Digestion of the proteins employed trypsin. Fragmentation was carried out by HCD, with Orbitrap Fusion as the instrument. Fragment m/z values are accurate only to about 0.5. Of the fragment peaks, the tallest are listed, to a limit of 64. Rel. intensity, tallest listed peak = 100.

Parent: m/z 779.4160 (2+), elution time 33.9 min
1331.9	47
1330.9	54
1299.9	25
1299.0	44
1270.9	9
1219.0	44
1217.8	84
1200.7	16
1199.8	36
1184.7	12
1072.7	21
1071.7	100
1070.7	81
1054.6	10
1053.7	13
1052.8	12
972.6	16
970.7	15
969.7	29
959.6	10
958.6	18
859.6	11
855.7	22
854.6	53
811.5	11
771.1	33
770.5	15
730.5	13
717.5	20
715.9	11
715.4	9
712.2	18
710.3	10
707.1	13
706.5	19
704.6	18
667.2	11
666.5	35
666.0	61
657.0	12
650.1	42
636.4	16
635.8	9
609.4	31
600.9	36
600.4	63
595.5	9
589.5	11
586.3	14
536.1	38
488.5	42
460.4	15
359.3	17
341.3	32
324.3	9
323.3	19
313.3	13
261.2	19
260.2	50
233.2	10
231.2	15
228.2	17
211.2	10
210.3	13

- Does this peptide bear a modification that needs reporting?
  Nope.

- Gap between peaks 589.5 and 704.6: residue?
  With a residue mass of 115.0, aspartate (D) matches the gap of 115.1.

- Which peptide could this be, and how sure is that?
  KVIFTDHNDEVLK
Assignment confidence: 0.99

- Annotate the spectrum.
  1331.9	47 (y11 13C)
1330.9	54 (y11)
1299.9	25 (b11 13C)
1299.0	44 (b11)
1270.9	9 (?)
1219.0	44 (y10 13C)
1217.8	84 (y10)
1200.7	16 (?)
1199.8	36 (b10)
1184.7	12 (?)
1072.7	21 (?)
1071.7	100 (?)
1070.7	81 (y9)
1054.6	10 (?)
1053.7	13 (b9-NH3 or y9-NH3)
1052.8	12 (b9-H2O or y9-H2O)
972.6	16 (?)
970.7	15 (y8 13C)
969.7	29 (y8)
959.6	10 (?)
958.6	18 (?)
859.6	11 (?)
855.7	22 (y7 13C)
854.6	53 (y7)
811.5	11 (?)
771.1	33 (?)
770.5	15 (precursor-H2O(2+))
730.5	13 (?)
717.5	20 (y6)
715.9	11 (?)
715.4	9 (?)
712.2	18 (?)
710.3	10 (?)
707.1	13 (?)
706.5	19 (?)
704.6	18 (b6)
667.2	11 (?)
666.5	35 (?)
666.0	61 (y11(2+))
657.0	12 (?)
650.1	42 (b11(2+))
636.4	16 (?)
635.8	9 (?)
609.4	31 (y10(2+))
600.9	36 (?)
600.4	63 (?)
595.5	9 (?)
589.5	11 (b5)
586.3	14 (?)
536.1	38 (y9(2+) or b9(2+))
488.5	42 (y4 or b4)
460.4	15 (?)
359.3	17 (y3 or y6(2+))
341.3	32 (b3)
324.3	9 (?)
323.3	19 (?)
313.3	13 (?)
261.2	19 (?)
260.2	50 (y2)
233.2	10 (?)
231.2	15 (?)
228.2	17 (?)
211.2	10 (?)
210.3	13 (b2-H2O)

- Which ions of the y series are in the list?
  y2, y6, y7, y8, y9, y10 and y11.

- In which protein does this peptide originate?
  Methyltransferase family protein (At2g26810, F4IVK3), residues 106 to 118; number of other genes with the same peptide: 4.

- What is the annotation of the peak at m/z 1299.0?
  That's b11 at m/z 1299.0, in other words the first 11 residues (KVIFTDHNDEV), charge 1+.

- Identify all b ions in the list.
  b3, b5, b6, b10 and b11.